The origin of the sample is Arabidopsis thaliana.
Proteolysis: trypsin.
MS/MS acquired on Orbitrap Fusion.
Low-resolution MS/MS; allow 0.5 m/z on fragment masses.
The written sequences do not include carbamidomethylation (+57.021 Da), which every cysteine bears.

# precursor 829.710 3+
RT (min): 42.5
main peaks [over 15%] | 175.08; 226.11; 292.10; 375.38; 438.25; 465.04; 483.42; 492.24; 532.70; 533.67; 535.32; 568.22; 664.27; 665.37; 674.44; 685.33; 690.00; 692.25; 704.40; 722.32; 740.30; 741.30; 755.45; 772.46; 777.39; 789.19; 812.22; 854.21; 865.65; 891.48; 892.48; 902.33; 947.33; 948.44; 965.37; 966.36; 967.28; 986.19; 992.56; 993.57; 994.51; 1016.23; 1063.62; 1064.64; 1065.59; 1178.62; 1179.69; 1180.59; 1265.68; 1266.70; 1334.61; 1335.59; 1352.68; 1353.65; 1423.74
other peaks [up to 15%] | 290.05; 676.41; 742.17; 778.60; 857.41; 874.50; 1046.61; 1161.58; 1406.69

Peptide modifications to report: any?
Yes, oxidation on M5.

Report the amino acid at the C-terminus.
Arginine, i.e. R.

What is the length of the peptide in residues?
23 amino acid residues.

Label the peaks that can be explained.
y1 175.08; b3 292.10; y3 375.38; b9++ 483.42; b5-H2O 492.24; y4 535.32; b11++ 568.22; y5 664.27; y5 iso1 665.37; b7-H2O 722.32; b7 740.30; b7 iso1 741.30; y6 777.39; y16++ or y7-NH3 874.50; y7 891.48; y7 iso1 892.48; b9 965.37; b9 iso1 966.36; y8 992.56; y8 iso1 993.57; b10-H2O or y9-NH3 1046.61; y9 1063.62; y9 iso1 1064.64; y10-NH3 1161.58; y10 1178.62; y10 iso1 1179.69; y11 1265.68; y12-H2O 1334.61; y12-H2O iso1 1335.59; y12 1352.68; y12 iso1 1353.65; b14-H2O or y13-NH3 1406.69; y13 1423.74

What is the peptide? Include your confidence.
SGFAM(+15.99)TEPQVASSDATNIECSIR
Assignment confidence: 99%

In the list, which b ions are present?
b3, b7, b9 and b11.